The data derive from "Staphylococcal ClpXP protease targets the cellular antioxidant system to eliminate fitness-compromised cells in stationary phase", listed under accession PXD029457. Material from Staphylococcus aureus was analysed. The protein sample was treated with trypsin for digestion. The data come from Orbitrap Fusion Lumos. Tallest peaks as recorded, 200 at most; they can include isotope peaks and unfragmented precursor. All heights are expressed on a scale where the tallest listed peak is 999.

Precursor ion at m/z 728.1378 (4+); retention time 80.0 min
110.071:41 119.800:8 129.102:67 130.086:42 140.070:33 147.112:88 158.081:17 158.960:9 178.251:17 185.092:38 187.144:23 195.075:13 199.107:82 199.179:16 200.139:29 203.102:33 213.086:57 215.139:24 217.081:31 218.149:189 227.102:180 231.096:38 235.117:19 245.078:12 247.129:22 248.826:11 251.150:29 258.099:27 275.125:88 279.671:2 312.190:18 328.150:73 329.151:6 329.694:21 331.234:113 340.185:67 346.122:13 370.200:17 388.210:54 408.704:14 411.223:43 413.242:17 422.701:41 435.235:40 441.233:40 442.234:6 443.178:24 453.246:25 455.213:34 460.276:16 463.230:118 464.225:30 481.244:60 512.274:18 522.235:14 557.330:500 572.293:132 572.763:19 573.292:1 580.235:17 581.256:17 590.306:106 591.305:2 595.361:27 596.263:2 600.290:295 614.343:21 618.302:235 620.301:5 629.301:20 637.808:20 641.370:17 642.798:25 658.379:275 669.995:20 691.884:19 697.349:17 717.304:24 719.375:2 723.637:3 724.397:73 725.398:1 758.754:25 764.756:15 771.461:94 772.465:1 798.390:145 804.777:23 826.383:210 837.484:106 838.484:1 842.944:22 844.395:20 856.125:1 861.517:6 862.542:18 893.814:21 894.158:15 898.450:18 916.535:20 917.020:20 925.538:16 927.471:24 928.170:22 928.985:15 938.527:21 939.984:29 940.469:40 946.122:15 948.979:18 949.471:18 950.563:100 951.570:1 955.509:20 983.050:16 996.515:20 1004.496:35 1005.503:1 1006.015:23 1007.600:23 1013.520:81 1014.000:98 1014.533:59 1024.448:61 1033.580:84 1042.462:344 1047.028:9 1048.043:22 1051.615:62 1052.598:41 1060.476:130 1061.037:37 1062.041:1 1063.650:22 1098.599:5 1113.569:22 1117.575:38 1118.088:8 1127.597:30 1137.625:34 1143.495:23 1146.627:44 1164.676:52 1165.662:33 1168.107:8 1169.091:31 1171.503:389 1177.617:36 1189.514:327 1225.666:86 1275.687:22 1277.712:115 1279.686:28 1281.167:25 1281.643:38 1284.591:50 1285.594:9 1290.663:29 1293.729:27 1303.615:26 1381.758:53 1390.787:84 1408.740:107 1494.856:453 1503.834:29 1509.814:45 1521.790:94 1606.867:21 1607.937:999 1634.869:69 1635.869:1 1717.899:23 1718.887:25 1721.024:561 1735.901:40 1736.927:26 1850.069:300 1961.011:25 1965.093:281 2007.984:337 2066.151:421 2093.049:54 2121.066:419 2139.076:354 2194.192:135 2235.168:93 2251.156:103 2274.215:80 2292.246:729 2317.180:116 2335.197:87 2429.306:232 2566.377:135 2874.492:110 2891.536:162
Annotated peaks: 1607.937 is y14; 2292.246 is y20; 1721.024 is y15; 557.330 is y5; 1494.856 is y13; 2066.151 is y18; 2121.066 is b18-H2O; 1171.503 is b10-H2O; 2139.076 is b18; 1042.462 is b9-H2O; 2007.984 is b17-H2O; 1189.514 is b10; 1850.069 is y16; 600.290 is b5-H2O; 1965.093 is y17; 658.379 is y6; 618.302 is b5; 2429.306 is y21; 826.383 is b7-H2O; 218.149 is y2; 227.102 is int PE; 2566.377 is y22; 1060.476 is b9; 463.230 is b4-H2O; 331.234 is y3; 590.306 is a5; 771.461 is y7; 2235.168 is b19-NH3; 147.112 is y1; 275.125 is int HH; 2335.197 is b20-H2O; 1225.666 is y11; 1033.580 is y18++; 199.107 is int TP; 2274.215 is y20-H2O; 328.150 is int PET; 340.185 is int PEI; 129.102 is y1-H2O; 481.244 is b4; 213.086 is b2-H2O; 388.210 is int IHH; 1381.758 is y12; 1284.591 is b11-H2O; 1146.627 is y20++; 411.223 is int PEIA; 130.086 is y1-NH3; 110.071 is immonium H; 422.701 is b7++; 940.469 is b16-NH3++; 441.233 is int ITPE; 231.096 is b2; 1281.643 is b22-NH3++; 1117.575 is b19-H2O++; 1061.037 is b18-H2O++; 1004.496 is b17-H2O++; 1137.625 is y20-H2O++; 455.213 is int PDEL; 203.102 is a2; 217.081 is int TD; 464.225 is b8-H2O++; 251.150 is int IH; 200.139 is y2-H2O; 939.984 is b16-H2O++; 453.246 is a4; 642.798 is b11-H2O++; 1281.167 is b22-H2O++; 443.178 is int PETD; 215.139 is int TI; 187.144 is int TI-CO; 247.129 is int HH-CO; 842.944 is b14++; 893.814 is y23+++; 329.694 is y6++; 844.395 is b7; 917.020 is y16-NH3++; 916.535 is y16-H2O++; 235.117 is int HP; 312.190 is int ITP; 948.979 is b16++; 697.349 is b6-H2O; 460.276 is y4; 983.050 is y17++; 925.538 is y16++; 764.756 is y20+++; 346.122 is int ETD; 245.078 is int DE; 1285.594 is b11-H2O iso1; 1168.107 is b20-H2O++; 442.234 is int ITPE iso1; 329.151 is int PET iso1; 723.637 is precursor-H2O++++; 591.305 is a5 iso1; 856.125 is y22+++; 772.465 is y7 iso1
Match: ETIHHPETDEIIIRPDELITPEIAK [99%]
PTMs: none
Intensity explained: 75%
Bond coverage: 20 of 24
Protein match: DNA-directed RNA polymerase subunit beta' (rpoC, A0A5A8VMW9)
Residues: 845-869
Taxon: Staphylococcus aureus
Neutral mass: 2908.522 Da